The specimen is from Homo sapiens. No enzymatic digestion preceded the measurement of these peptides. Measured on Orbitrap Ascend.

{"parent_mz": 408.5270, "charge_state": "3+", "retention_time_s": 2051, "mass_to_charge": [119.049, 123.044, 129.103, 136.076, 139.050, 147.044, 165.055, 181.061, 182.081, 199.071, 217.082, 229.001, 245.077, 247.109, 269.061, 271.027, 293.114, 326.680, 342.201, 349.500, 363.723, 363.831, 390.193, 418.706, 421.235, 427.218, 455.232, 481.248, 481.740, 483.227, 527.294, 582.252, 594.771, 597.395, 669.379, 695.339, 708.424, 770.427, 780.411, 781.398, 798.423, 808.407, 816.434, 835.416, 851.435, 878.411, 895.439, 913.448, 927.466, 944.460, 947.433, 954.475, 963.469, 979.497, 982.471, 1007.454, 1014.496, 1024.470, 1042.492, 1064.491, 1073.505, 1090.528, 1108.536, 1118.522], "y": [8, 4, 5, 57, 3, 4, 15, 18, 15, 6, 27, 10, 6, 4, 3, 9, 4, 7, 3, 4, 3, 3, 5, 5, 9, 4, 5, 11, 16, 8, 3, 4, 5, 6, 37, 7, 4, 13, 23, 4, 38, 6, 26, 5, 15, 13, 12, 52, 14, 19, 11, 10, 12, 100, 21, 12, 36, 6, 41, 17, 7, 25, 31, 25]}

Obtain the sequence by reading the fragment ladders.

Precursor m/z = 408.5270, charge = 3+, neutral mass = 1222.559 Da.

Series: y; read from: C-terminus; start: water plus a proton (19.018):
y1 182.081: +163.063 = Y
y ion 582.252: +400.171 = residues not identified by this step
y ion 695.339: +113.087 = L/I
y ion 851.435: +156.096 = R
y ion 979.497: +128.062 = Q
y ion 1108.536: +129.039 = E
Delta mass, final y ion to intact peptide (MH+): 115.03 = D

b-ion ladder, read starting at the N-terminus, from a single proton (1.007):
b2 245.077: +244.070 = perhaps D + E, or M(+15.99) + P (order unknown)
b ion 798.423: +553.346 = residues not identified by this step
b ion 913.448: +115.025 = D
b ion 1042.492: +129.044 = E
From: last b ion; to: whole peptide (MH+ - H2O); difference: 163.06 = Y

Across the two ladders, b 798.423 to the complement of y 582.252: 156.10 = R

The matching peptide is DEQRLRDEY; 1222.558 Da is its calculated mass. The masses do not tell L from I, so that choice is not read from the ladders.

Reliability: very strong
Peak assignments:
- 136.076: immonium Y
- 182.081: y1
- 217.082: a2
- 245.077: b2
- 293.114: y2-H2O
- 481.248: y7-H2O++
- 481.740: y7-NH3++
- 527.294: int. EQRL
- 582.252: y4
- 695.339: y5
- 770.427: a6
- 780.411: b6-H2O
- 781.398: b6-NH3
- 798.423: b6
- 851.435: y6
- 895.439: b7-H2O
- 913.448: b7
- 979.497: y7
- 1014.496: a8
- 1042.492: b8
- 1090.528: y8-H2O
- 1108.536: y8